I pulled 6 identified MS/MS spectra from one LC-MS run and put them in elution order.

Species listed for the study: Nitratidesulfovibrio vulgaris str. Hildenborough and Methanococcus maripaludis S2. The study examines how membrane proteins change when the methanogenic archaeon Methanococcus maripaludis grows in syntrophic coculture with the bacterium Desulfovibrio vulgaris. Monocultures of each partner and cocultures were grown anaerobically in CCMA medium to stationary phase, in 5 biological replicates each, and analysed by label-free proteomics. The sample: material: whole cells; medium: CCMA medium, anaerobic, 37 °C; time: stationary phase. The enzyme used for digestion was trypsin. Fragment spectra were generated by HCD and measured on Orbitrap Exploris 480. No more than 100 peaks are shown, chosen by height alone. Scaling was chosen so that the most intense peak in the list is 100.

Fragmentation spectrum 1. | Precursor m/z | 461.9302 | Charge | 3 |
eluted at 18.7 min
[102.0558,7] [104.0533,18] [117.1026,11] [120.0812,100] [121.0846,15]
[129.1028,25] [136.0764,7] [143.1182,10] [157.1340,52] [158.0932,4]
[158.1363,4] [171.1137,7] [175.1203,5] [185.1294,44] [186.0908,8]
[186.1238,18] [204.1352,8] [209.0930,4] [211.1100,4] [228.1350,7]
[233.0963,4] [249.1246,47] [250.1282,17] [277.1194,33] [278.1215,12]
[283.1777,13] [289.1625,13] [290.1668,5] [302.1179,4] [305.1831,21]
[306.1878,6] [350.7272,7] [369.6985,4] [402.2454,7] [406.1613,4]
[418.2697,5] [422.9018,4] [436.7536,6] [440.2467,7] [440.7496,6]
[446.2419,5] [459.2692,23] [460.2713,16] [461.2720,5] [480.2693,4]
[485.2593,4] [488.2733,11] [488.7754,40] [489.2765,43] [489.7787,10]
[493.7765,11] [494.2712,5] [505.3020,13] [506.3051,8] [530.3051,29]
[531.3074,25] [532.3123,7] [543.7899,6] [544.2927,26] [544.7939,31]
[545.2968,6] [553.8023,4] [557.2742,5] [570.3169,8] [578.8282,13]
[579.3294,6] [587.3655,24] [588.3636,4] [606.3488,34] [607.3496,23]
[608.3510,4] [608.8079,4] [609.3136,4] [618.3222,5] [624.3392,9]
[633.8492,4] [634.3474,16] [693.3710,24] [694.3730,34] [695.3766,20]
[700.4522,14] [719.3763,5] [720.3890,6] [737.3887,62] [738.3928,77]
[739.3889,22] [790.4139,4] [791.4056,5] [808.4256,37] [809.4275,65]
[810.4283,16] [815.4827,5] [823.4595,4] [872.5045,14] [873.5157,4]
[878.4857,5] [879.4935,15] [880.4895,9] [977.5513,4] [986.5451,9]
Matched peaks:
587.3655 y5
700.4522 y6 +I
350.7272 y6^2+
815.4827 y7 +D
872.5045 y8 +G
436.7536 y8^2+
986.5451 y9 +N
493.7765 y9^2+
578.8282 y11^2+ +GL
228.1350 b2 +VQ
129.1028 y1-18
485.2593 y9-17^2+
570.3169 y11-17^2+
633.8492 y12-18^2+
634.3474 y12-17^2+
211.1100 b2-17
494.2712 b5-18
579.3294 y11^2+ isotope
588.3636 y5 isotope
873.5157 y8 isotope
Suggested sequence: VQGLNGDIGNLRK (fairly high, 90%)
Probable second peptide in the scan: FEEPGKYAGLGGR, 3+, precursor 460.90. Ions: y1 175.1203, b2 277.1194, y3 289.1625, b3 406.1613, y5 459.2692, y6 530.3051, y7 693.3710, y9 878.4857

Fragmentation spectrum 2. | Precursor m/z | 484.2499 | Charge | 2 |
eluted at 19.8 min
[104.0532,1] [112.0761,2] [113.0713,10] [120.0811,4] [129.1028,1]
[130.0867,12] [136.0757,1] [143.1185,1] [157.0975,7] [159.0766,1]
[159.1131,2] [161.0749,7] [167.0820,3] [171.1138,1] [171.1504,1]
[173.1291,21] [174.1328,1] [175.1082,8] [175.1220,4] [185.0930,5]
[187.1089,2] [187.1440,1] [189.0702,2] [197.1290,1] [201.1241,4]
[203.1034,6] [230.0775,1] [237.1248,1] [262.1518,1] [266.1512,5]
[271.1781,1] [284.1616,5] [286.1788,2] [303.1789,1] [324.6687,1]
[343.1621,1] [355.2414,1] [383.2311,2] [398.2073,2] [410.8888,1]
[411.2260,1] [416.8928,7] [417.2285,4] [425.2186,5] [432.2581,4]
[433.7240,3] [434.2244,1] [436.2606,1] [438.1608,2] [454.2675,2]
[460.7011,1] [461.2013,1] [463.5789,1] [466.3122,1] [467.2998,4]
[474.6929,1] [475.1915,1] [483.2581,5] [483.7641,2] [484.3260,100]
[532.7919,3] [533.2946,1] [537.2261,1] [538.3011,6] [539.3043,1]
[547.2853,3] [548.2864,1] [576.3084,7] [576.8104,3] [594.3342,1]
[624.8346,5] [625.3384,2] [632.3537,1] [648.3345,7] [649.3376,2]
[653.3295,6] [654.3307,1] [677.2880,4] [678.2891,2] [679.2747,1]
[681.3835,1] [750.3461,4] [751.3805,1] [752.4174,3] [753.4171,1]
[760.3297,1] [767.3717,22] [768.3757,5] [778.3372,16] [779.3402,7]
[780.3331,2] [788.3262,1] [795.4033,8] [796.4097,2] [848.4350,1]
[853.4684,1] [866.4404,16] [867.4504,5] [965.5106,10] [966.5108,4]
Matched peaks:
175.1220 y1 +R
262.1518 y2 +S
425.2186 y3 +Y
538.3011 y4 +L
653.3295 y5 +D
767.3717 y6 +N
201.1241 b2 +SL
750.3461 y6-17
173.1291 a2
343.1621 int LND
136.0757 immonium Y
174.1328 a2 isotope
539.3043 y4 isotope
654.3307 y5 isotope
768.3757 y6 isotope
Suggested sequence: SLNDLYSR (high, 99%)
Probable second peptide in the scan: TTPSVVAFTDKER, 3+, precursor 484.26. Ions: b2 203.1034, y3 432.2581, y4 547.2853, y5 648.3345, y6 795.4033, y7 866.4404, y8 965.5106

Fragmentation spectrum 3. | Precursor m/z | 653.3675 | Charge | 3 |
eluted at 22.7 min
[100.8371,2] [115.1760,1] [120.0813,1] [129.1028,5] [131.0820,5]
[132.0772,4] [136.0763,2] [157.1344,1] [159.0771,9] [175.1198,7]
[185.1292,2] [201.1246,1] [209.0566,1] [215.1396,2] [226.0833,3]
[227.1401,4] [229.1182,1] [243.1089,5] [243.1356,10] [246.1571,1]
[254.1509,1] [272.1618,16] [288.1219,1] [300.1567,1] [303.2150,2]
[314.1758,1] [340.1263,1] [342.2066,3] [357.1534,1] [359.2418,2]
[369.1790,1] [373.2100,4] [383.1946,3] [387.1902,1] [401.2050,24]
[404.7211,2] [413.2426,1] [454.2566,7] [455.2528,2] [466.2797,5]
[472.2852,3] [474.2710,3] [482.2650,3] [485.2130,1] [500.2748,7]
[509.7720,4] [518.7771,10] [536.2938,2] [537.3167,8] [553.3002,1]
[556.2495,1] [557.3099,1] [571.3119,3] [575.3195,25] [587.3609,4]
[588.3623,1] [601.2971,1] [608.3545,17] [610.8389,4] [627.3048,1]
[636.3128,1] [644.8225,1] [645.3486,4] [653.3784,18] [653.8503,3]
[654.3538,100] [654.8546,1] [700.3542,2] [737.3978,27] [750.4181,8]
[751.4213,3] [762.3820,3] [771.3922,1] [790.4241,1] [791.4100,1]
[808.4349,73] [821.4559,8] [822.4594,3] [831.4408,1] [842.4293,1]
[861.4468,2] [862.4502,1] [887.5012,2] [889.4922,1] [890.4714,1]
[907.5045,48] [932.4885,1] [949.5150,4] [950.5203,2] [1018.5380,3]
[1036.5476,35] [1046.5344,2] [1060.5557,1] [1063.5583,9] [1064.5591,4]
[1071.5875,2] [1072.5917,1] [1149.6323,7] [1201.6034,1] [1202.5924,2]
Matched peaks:
303.2150 y2 +RK
762.3820 y6
861.4468 y7 +V
1071.5875 y9 +PI
536.2938 y9^2+
342.2066 b6^2+
887.5012 b8 +GF
129.1028 y1-18
120.0813 immonium F
862.4502 y7 isotope
1072.5917 y9 isotope
Suggested sequence: IKQIEAGFPIVSENERK (fairly high, 90%)
Probable second peptide in the scan: SALEVAEAAYKR, 2+, precursor 654.36. Ions: b2 159.0771, y1 175.1198, b3 272.1618, b4 401.2050, y3 466.2797, b5 500.2748, y4 537.3167, b6 571.3119, y5 608.3545, b7 700.3542, y6 737.3978, b8 771.3922, y7 808.4349, b9 842.4293, y8 907.5045, y9 1036.5476, y10 1149.6323

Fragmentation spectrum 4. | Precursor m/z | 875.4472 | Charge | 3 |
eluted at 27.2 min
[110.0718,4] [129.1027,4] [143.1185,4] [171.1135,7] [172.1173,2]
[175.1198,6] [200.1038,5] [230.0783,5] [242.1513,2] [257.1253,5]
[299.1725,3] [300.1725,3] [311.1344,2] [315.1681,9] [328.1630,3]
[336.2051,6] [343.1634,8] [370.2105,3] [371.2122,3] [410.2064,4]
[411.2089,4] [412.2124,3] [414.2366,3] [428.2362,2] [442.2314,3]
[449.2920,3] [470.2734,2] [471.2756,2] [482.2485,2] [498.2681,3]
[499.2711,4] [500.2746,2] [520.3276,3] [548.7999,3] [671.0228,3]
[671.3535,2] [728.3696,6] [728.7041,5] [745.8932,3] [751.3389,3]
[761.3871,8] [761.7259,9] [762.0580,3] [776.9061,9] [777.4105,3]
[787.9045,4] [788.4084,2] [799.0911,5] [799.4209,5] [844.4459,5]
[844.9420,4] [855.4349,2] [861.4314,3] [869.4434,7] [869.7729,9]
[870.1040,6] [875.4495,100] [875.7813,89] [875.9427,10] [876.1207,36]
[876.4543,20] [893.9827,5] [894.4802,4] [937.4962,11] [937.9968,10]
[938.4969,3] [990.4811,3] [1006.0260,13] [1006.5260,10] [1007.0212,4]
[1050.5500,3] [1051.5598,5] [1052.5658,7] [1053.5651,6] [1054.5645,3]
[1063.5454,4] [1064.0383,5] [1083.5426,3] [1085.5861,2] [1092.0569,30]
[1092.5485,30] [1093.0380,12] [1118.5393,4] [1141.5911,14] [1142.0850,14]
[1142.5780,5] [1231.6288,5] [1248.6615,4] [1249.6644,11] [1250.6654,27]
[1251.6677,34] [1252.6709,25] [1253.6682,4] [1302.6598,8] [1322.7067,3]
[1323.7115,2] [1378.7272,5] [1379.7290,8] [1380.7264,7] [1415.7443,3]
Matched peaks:
175.1198 y1 +R
548.7999 y9^2+
787.9045 y13^2+
844.4459 y14^2+ +I
893.9827 y15^2+ +V
937.4962 y16^2+ +S
1006.0260 y17^2+ +H
1063.5454 y18^2+ +D
1092.0569 y19^2+ +G
1141.5911 y20^2+ +V
799.0911 y21^3+ +I
230.0783 b3 +GGD
343.1634 b4 +I
442.2314 b5 +V
751.3389 b8 +GDH
1083.5426 y19-17^2+
315.1681 a4
414.2366 a5
869.4434 p-18^3+
875.4495 p^3+
110.0718 immonium H
788.4084 y13^2+ isotope
799.4209 y21^3+ isotope
844.9420 y14^2+ isotope
869.7729 p-18^3+ isotope
870.1040 p-18^3+ 2nd isotope
875.7813 p^3+ isotope
876.1207 p^3+ 2nd isotope
876.4543 p^3+ 3rd isotope
894.4802 y15^2+ isotope
937.9968 y16^2+ isotope
938.4969 y16^2+ 2nd isotope
1006.5260 y17^2+ isotope
1007.0212 y17^2+ 2nd isotope
1064.0383 y18^2+ isotope
1142.0850 y20^2+ isotope
1142.5780 y20^2+ 2nd isotope
Suggested sequence: GGDIVGDHSVIFTTEGERLELSHR (high, 99%)

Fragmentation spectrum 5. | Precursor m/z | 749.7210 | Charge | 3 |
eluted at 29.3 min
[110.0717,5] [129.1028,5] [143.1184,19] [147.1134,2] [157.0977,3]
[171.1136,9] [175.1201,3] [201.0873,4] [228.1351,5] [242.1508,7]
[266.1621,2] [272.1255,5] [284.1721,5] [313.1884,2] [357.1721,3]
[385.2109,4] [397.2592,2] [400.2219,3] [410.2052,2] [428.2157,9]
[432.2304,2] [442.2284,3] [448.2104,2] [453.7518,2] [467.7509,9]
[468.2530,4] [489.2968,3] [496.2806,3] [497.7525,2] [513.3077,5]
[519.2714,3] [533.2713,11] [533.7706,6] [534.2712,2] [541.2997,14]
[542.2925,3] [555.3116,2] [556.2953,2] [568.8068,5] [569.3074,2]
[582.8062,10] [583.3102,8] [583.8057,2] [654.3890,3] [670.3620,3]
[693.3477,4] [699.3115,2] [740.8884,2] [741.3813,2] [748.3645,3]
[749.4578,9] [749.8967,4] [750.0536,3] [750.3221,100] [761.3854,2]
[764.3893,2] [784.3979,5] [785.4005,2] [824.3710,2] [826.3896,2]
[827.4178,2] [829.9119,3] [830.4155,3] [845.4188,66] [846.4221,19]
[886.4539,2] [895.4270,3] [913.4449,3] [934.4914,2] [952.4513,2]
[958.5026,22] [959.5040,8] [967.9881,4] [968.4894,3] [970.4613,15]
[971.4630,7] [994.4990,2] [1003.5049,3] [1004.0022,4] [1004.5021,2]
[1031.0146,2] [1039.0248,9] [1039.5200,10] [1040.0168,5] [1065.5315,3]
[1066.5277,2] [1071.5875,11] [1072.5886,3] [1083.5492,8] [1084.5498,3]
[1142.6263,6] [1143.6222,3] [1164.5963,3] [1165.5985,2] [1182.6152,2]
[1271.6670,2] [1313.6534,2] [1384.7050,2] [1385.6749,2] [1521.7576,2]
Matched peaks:
147.1134 y1 +K
284.1721 y2 +H
397.2592 y3 +I
670.3620 y6 +SGE
784.3979 y7 +N
913.4449 y8 +E
970.4613 y9 +G
1083.5492 y10 +L
1182.6152 y11 +V
1313.6534 y12 +M
1384.7050 y13 +A
1521.7576 y14 +H
761.3854 y14^2+
829.9119 y15^2+ +H
886.4539 y16^2+ +L
967.9881 y17^2+ +Y
1003.5049 y18^2+ +A
1039.0248 y19^2+ +A
171.1136 b2 +GI
242.1508 b3 +A
313.1884 b4 +A
432.2304 b8^2+
934.4914 b9 +A
467.7509 b9^2+
1065.5315 b10 +M
533.2713 b10^2+
1164.5963 b11 +V
582.8062 b11^2+
129.1028 y1-18
266.1621 y2-18
895.4270 y8-18
952.4513 y9-18
994.4990 y18-18^2+
143.1184 a2
110.0717 immonium H
468.2530 b9^2+ isotope
533.7706 b10^2+ isotope
534.2712 b10^2+ 2nd isotope
583.3102 b11^2+ isotope
785.4005 y7 isotope
830.4155 y15^2+ isotope
968.4894 y17^2+ isotope
971.4630 y9 isotope
1004.0022 y18^2+ isotope
1004.5021 y18^2+ 2nd isotope
1039.5200 y19^2+ isotope
1040.0168 y19^2+ 2nd isotope
1066.5277 b10 isotope
1084.5498 y10 isotope
1165.5985 b11 isotope
Suggested sequence: GIAAYLHHAMVLGENSGEIHK (high, 99%)
Probable second peptide in the scan: GVAEAIIPGQETWK, 2+, precursor 749.90. Ions: b2 157.0977, b3 228.1351, b5 428.2157, b6 541.2997, b7 654.3890, y6 748.3645, y7 845.4188, y8 958.5026, y9 1071.5875, y10 1142.6263, y11 1271.6670

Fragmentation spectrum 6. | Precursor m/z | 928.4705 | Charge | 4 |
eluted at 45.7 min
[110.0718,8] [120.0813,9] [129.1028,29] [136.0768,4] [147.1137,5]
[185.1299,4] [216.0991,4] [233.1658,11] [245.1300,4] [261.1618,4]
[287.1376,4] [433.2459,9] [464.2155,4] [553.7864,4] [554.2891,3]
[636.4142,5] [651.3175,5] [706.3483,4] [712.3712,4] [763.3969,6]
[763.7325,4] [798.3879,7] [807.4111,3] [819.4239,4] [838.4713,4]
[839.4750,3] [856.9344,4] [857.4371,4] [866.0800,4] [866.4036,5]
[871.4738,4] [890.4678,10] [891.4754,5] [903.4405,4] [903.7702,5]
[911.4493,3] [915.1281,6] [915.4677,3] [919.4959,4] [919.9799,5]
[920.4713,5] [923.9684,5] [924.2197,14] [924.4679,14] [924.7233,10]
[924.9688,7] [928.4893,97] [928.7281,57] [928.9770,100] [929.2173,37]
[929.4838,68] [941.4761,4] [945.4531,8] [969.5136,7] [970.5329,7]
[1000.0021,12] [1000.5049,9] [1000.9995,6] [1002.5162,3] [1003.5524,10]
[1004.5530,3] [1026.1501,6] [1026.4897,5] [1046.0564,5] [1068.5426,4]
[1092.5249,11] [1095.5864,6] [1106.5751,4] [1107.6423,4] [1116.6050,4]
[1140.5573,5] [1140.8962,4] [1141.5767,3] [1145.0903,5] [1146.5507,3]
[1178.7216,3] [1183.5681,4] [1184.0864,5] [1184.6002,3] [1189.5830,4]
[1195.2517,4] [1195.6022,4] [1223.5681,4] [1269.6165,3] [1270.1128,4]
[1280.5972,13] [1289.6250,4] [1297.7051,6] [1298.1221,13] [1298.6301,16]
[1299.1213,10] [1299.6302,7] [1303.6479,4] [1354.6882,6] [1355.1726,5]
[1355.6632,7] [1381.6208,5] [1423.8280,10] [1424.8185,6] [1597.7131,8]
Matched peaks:
147.1137 y1 +K
636.4142 y5
838.4713 y7 +SD
969.5136 y8 +M
1106.5751 y9 +H
553.7864 y9^2+
1000.0021 y16^2+
1068.5426 y17^2+ +H
1183.5681 y19^2+ +DD
1269.6165 y21^2+ +TA
1298.1221 y22^2+ +G
1354.6882 y23^2+ +L
903.4405 y23^3+
1002.5162 y26^3+ +LAL
1140.5573 y30^3+
464.2155 b4
706.3483 b6 +EI
819.4239 b7 +L
890.4678 b8 +A
1003.5524 b9 +L
856.9344 b16^2+
763.3969 b21^3+
129.1028 y1-18
1289.6250 y22-17^2+
923.9684 p-18^4+
924.2197 p-17^4+
110.0718 immonium H
120.0813 immonium F
136.0768 immonium Y
554.2891 y9^2+ isotope
763.7325 b21^3+ isotope
839.4750 y7 isotope
857.4371 b16^2+ isotope
891.4754 b8 isotope
903.7702 y23^3+ isotope
924.4679 p-17^4+ isotope
924.7233 p-17^4+ 2nd isotope
924.9688 p-17^4+ 3rd isotope
1000.5049 y16^2+ isotope
1000.9995 y16^2+ 2nd isotope
1004.5530 b9 isotope
1140.8962 y30^3+ isotope
1270.1128 y21^2+ isotope
1298.6301 y22^2+ isotope
1299.1213 y22^2+ 2nd isotope
1299.6302 y22^2+ 3rd isotope
Suggested sequence: KYGDEILALLGTADDHPVLHEMWHMSDLFTKK (high, 99%)
Probable second peptide in the scan: FIDTTGMFFFSTQMGK, 2+, precursor 929.43. Ions: b2 261.1618, y6 651.3175, y7 798.3879, y8 945.4531, y9 1092.5249, y10 1223.5681, y11 1280.5972, y14 1597.7131